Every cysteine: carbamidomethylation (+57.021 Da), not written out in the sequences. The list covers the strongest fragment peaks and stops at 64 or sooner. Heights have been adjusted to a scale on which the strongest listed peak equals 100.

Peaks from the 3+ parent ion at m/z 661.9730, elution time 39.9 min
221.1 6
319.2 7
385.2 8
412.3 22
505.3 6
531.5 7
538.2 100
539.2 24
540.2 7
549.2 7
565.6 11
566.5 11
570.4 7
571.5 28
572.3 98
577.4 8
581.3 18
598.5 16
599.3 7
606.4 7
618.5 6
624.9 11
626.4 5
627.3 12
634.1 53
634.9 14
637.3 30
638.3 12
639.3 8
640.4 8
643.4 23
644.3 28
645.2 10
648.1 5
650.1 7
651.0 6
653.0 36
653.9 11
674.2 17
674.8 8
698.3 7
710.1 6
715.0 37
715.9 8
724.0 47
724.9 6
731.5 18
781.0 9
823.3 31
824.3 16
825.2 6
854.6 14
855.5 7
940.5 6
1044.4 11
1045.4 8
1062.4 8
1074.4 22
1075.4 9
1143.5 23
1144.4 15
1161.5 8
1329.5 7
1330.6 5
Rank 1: EFFVDEHSAVWVPM[Oxidation]M[Oxidation]K
P(correct): 99%
Chemical formula: C91H130N20O26S2; Theoretical neutral mass: 1982.8907 Da; Mass error: +3.3 ppm; Share of listed intensity explained: 55%; Measured neutral mass: 1982.897 Da; Order not shown by the fragments: E1-F2, D5-A9, M14-K16
Assigned peaks:
- 221.1: y3++
- 319.2: y5++
- 412.3: y6++
- 505.3: b4-H2O
- 538.2: y4
- 539.2: y4 M+1
- 572.3: b10-H2O++
- 581.3: b10++
- 637.3: y5
- 674.2: y11++ or b11++
- 715.0: b12-H2O++
- 724.0: b12++
- 731.5: y12++
- 781.0: y13++
- 823.3: y6
- 824.3: y6 M+1
- 854.6: y14++
- 1044.4: b9-H2O
- 1045.4: b9-H2O M+1
- 1062.4: b9
- 1143.5: b10-H2O
- 1144.4: b10-H2O M+1
- 1161.5: b10

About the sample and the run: Recorded for this sample: run type: standard; material: synthetic tryptic peptide pool. Acquisition details: instrument Orbitrap Fusion ETD, fragmentation CID. Fragment masses are of low resolution, good to about 0.5 m/z. Material: synthetic peptides.